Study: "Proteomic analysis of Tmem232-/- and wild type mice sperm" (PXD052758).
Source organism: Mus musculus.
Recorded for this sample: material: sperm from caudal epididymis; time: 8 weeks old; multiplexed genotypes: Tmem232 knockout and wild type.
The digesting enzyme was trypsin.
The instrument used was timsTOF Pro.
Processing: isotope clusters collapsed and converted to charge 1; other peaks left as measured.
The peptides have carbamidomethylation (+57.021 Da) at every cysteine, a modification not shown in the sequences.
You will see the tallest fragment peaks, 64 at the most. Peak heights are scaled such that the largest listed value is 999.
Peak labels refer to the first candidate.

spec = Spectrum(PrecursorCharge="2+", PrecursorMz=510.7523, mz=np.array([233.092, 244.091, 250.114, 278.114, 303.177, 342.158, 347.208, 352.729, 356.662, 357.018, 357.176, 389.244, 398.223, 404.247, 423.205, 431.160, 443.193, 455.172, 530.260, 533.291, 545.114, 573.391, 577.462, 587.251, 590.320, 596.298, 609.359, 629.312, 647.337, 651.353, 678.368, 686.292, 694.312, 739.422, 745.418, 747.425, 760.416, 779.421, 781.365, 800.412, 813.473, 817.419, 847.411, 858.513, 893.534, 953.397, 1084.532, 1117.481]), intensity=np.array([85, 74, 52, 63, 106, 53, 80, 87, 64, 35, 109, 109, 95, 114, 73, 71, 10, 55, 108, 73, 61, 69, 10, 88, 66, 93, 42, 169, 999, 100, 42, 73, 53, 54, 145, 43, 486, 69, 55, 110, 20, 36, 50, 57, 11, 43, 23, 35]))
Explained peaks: 233.092 a2, 244.091 int(GGE), 357.176 int(LGGE), 404.247 y4, 533.291 y5, 590.320 y6, 647.337 y7, 760.416 y8
Best candidate: EMLGGELGSK 99%
Monoisotopic mass: 1019.4957 Da
Matched intensity: 43%
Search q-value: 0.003
Source protein: Fumarate hydratase, mitochondrial (Fh, P97807)
Residues: 160-169
Taxon: Mus musculus
Neutral mass: 1019.490 Da
Termini: one end was not made by the enzyme
Residues whose order the peaks leave open: E1-M2, L7-K10